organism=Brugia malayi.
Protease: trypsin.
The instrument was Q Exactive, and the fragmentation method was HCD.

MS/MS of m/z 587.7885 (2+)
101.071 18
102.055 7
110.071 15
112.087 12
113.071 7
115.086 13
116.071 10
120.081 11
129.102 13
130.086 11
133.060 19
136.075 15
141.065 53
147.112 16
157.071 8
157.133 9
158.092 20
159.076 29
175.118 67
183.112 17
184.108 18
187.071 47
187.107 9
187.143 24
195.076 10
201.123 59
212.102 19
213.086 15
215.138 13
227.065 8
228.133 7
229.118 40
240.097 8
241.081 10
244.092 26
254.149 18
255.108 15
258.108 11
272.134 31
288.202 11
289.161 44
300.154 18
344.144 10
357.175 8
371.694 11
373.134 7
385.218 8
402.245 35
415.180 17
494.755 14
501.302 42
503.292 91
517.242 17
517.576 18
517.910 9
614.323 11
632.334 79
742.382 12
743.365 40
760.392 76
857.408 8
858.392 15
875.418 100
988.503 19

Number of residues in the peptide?
Residue count: 10.

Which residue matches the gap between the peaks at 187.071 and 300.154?
A difference of 113.083 is observed; it matches leucine or isoleucine (L/I), residue mass 113.084.

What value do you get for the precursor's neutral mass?
By the relation M = (m/z − 1.00728) × 2, M is 1173.562 Da.

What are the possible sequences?
ADLDQETLNR
How sure: near certain, 99%

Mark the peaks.
m/z 101.071: Imm-Q
m/z 102.055: Imm-E
m/z 112.087: Imm-R-NH3
m/z 158.092: y1-NH3
m/z 159.076: a2
m/z 175.118: y1
m/z 187.071: b2
m/z 187.143: internal TL-CO
m/z 201.123: internal DL-CO
m/z 215.138: internal TL
m/z 228.133: internal LN
m/z 229.118: internal DL
m/z 240.097: internal QE-H2O
m/z 244.092: internal DQ
m/z 258.108: internal QE
m/z 272.134: y2-NH3
m/z 289.161: y2
m/z 300.154: b3
m/z 344.144: internal DLD
m/z 357.175: internal LDQ
m/z 371.694: y6-H2O++
m/z 373.134: internal DQE
m/z 385.218: y3-NH3
m/z 402.245: y3
m/z 415.180: b4
m/z 494.755: y8++
m/z 503.292: y4
m/z 614.323: y5-H2O
m/z 632.334: y5
m/z 742.382: y6-H2O
m/z 743.365: y6-NH3
m/z 760.392: y6
m/z 857.408: y7-H2O
m/z 858.392: y7-NH3
m/z 875.418: y7
m/z 988.503: y8

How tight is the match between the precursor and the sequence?
We calculate m/z 587.7886, so the error is -0.1 ppm.

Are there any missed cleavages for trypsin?
There are none.